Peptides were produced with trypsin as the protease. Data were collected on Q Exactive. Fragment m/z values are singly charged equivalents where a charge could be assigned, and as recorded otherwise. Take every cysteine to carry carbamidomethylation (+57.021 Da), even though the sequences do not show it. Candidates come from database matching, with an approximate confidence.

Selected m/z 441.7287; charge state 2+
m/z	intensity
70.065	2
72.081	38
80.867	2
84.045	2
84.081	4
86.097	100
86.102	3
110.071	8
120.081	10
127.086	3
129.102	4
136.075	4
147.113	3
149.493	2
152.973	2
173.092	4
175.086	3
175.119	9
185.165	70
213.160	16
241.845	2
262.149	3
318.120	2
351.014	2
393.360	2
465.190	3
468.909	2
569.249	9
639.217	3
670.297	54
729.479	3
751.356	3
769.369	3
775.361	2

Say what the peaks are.
- y1, 175.119
- y4, 569.249
- y5, 670.297
- y6, 769.369
- b2, 213.160
- y2-NH3, 318.120
- y3-NH3, 465.190
- y6-H2O, 751.356
- a2, 185.165
- immonium V, 72.081
- immonium L/I, 86.097
- immonium F, 120.081

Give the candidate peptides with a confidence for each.
LVTSFCR
Match confidence: 98%